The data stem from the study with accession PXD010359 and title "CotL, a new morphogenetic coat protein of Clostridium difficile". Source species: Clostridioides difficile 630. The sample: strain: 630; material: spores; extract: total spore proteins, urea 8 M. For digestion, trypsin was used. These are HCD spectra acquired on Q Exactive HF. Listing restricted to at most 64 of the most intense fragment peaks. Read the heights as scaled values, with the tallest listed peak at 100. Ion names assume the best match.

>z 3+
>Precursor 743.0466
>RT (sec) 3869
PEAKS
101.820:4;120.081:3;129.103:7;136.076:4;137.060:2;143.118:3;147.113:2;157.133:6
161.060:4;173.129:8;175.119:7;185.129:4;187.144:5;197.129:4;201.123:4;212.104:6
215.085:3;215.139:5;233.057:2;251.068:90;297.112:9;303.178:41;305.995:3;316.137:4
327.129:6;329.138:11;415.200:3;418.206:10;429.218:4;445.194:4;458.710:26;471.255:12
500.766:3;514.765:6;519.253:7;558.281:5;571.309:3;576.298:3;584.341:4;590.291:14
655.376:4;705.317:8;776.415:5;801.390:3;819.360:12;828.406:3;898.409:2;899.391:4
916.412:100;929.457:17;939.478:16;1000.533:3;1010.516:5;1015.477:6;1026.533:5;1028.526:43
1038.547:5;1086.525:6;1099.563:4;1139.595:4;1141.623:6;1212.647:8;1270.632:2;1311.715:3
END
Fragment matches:
157.13,int IA-28
173.13,a2
175.12,y1
185.13,int IA
197.13,int VP
201.12,b2
212.10,int PN
303.18,y3
327.13,int PND
418.21,y4
445.19,b4
458.71,y9^2+
514.77,b10^2+
519.25,y5
558.28,b5
571.31,b11^2+
590.29,y6
705.32,y7
819.36,y8
898.41,y9-18
899.39,y9-17
916.41,y9
929.46,b9
1000.53,a10
1010.52,b10-18
1015.48,y10
1028.53,b10
1086.53,y11
1212.65,b12
1311.72,b13
Top hit: SLDELKDGAVIAVPNDATN(deam)GAR
Conf.: secure, 99%
Modifications: deamidation on N19
Elemental formula: C93H155N27O36
Calculated monoisotopic mass: 2226.1128 Da
Precursor error: +2.3 ppm
Matched intensity: 60%
Cleavages seen: 15 of 21
Species: Clostridioides difficile
Residues the ladder does not order: S1-L2, D3-E4, K6-A9, G20-A21